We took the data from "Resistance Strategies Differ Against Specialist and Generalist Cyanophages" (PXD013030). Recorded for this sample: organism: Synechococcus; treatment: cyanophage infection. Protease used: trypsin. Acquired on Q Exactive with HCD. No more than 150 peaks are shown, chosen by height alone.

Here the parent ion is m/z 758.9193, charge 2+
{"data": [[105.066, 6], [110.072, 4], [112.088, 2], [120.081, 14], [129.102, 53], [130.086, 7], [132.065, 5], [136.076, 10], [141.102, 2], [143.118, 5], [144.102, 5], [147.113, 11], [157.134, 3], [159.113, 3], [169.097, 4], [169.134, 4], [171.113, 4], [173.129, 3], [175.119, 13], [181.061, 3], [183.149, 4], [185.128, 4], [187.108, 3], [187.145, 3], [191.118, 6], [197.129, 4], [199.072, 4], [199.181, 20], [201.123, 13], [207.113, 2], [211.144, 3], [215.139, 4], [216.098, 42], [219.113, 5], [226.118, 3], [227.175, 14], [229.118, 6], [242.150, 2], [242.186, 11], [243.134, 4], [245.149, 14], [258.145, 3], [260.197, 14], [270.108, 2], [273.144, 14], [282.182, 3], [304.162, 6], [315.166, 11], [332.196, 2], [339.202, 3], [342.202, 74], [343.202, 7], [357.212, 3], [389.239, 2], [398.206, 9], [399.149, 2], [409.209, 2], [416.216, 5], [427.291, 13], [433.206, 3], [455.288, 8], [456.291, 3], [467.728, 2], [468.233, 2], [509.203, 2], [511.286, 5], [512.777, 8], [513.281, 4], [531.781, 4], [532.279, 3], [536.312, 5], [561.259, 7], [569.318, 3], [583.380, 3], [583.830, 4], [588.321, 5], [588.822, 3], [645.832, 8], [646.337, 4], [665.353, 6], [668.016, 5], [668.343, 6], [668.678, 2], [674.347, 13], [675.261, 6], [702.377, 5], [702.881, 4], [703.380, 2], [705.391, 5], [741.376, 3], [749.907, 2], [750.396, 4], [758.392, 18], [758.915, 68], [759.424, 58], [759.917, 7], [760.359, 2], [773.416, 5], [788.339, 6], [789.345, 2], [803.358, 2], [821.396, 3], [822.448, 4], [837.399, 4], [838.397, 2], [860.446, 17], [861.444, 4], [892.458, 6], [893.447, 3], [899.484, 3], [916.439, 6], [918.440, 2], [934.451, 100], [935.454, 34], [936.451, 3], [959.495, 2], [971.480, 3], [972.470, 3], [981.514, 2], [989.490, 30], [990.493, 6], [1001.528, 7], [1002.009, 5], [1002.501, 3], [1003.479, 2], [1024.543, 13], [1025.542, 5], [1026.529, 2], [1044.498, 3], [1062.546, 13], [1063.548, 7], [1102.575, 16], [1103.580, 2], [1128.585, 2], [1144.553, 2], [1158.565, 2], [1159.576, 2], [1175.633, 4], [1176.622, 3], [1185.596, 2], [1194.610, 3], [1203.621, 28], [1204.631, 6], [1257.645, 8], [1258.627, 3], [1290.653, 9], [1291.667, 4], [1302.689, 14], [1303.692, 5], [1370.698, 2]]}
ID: LLDLKPGDEFEIK 99%
Formula: C70H113N15O22; Monoisotopic mass: 1515.8185 Da; Precursor error: +3.7 ppm; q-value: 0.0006; Stretches of unproven order: G7-D8
Explained peaks: 120.081 -> imm F, 129.102 -> y1-H2O, 130.086 -> y1-NH3, 147.113 -> y1, 199.181 -> a2, 227.175 -> b2, 242.186 -> y2-H2O, 260.197 -> y2, 270.108 -> PGD internal, 342.202 -> b3, 343.202 -> b3 M+1, 357.212 -> DLK internal, 389.239 -> y3, 398.206 -> KPGD internal, 399.149 -> PGDE internal, 427.291 -> a4, 455.288 -> b4, 456.291 -> b4 M+1, 467.728 -> y8(2+), 468.233 -> y8(2+) M+1, 531.781 -> y9(2+), 532.279 -> y9(2+) M+1, 536.312 -> y4, 583.380 -> b5, 588.321 -> y10(2+), 588.822 -> y10(2+) M+1, 645.832 -> y11(2+), 646.337 -> y11(2+) M+1, 665.353 -> y5, 675.261 -> PGDEFE internal, 702.377 -> y12(2+), 702.881 -> y12(2+) M+1, 703.380 -> y12(2+) M+2, 749.907 -> prec-H2O(2+), 750.396 -> prec-NH3(2+), 758.915 -> prec(2+), 759.424 -> prec(2+) M+1, 759.917 -> prec(2+) M+2, 837.399 -> y7, 838.397 -> y7 M+1, 916.439 -> y8-H2O, 934.451 -> y8, 935.454 -> y8 M+1, 936.451 -> y8 M+2, 981.514 -> b9, 1062.546 -> y9, 1063.548 -> y9 M+1, 1128.585 -> b10, 1175.633 -> y10, 1176.622 -> y10 M+1, 1257.645 -> b11, 1290.653 -> y11, 1291.667 -> y11 M+1